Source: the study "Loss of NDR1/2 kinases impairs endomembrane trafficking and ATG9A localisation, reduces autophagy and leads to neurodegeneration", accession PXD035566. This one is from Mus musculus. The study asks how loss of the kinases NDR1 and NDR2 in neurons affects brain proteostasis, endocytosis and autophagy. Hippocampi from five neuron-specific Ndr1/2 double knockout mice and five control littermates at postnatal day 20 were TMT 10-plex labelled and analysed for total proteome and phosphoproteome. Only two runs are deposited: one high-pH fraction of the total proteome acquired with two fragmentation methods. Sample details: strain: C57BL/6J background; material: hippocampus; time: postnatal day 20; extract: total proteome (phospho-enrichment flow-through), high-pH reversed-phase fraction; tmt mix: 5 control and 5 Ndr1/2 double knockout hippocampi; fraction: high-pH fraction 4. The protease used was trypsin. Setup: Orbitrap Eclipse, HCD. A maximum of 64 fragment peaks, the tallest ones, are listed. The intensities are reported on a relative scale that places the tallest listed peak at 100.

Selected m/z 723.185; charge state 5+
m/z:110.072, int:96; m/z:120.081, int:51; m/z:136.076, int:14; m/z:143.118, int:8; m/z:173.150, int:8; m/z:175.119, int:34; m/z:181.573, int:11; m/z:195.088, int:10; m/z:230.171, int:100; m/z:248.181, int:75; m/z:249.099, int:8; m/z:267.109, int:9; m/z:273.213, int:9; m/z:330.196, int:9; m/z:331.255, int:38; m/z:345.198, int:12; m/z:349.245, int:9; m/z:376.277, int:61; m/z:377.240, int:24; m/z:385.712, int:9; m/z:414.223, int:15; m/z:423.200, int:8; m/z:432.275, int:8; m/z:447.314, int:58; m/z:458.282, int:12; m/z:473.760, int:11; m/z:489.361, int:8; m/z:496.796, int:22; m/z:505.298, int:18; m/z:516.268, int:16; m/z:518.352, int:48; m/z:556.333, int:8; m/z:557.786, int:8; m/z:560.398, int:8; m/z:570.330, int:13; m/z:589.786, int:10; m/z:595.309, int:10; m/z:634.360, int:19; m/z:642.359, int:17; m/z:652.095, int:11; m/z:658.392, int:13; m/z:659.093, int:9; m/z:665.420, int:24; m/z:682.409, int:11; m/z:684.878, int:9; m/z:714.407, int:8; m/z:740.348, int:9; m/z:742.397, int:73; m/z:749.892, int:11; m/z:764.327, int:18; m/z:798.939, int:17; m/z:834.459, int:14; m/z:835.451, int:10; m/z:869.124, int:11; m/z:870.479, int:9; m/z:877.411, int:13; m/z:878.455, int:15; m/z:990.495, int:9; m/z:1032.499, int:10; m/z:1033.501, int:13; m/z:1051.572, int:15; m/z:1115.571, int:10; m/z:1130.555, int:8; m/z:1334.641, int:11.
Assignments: 376.277: y1 +K(+229.16); 447.314: y2 +A; 518.352: y3 +A; 665.420: y4 +F; 432.275: b3 2+ +(+229.16)-K(+229.16)FE; 496.796: b4 2+ +E; 570.330: b5 2+ +F; 634.360: b6 2+ +Q; 684.878: b7 2+ +T; 742.397: b8 2+ +D; 798.939: b9 2+ +L; 834.459: b10 2+ +A; 878.455: b18 3+; 249.099: int. HE-H2O; 267.109: int. HE; 110.072: H immonium; 120.081: F immonium; 230.171: intact tag
Interpretation: (+229.16)-K(+229.16)FEEFQTDLAAHEERVN(+0.98)EVSQFAAK(+229.16) [about even, 60%]; (+229.16)-K(+229.16)FEEFQTDLAAHEERVNEVSQ(+0.98)FAAK(+229.16) [less likely, 25%]; (+229.16)-K(+229.16)FEEFQTDLAAHEERVNEVSQFAAK(+229.16) picked at isotope +1 [less likely, 5%]
Source protein: Spectrin alpha chain, non-erythrocytic 1 (Sptan1, P16546) | Taxon: Mus musculus | Observed mass: 3610.889 Da